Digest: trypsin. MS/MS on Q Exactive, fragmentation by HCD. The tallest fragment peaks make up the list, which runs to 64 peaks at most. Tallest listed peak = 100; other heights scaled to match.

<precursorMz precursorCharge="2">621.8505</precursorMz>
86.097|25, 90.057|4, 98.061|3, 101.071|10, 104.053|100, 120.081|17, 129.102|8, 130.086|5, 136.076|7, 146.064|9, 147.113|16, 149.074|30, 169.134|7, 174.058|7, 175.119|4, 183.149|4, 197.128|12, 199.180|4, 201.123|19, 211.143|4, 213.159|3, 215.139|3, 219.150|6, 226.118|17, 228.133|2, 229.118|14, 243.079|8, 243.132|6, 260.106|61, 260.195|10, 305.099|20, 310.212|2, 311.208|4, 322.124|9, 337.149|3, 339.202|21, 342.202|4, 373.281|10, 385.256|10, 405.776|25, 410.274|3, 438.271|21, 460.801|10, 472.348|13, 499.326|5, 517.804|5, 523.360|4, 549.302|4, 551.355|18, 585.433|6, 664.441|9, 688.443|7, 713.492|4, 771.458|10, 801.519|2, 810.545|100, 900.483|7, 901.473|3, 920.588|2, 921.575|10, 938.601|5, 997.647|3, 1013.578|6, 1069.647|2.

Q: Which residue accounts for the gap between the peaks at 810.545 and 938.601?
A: Delta = 128.056; match: glutamine (Q) (residue mass 128.059).

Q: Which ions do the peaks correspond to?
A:
y1 +K	147.113
y2 +L	260.195
y3 +L	373.281
y4 +V	472.348
y5 +I	585.433
y6 +Q	713.492
y7 +P	810.545
y7²⁺	405.776
y8 +Q	938.601
y9 +M	1069.647
b1 +[Acetyl]-M	174.058
b2 +M	305.099
y1-H2O	129.102
y1-NH3	130.086
y8-NH3	921.575
a1	146.064
internal IV	213.159
internal QP	226.118
internal MQ	260.106
internal PQI	339.202
internal PQIV	438.271
internal PQIVL	551.355
internal PQIVLL	664.441
immonium L/I	86.097
immonium Q	101.071
immonium M	104.053

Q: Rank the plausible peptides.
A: [Acetyl]-MMQPQIVLLK (prob. 99%)

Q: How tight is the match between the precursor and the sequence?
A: theoretical_mz=621.8511; error=-0.9 ppm.

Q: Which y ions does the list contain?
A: y1, y2, y3, y4, y5, y6, y7, y8 and y9.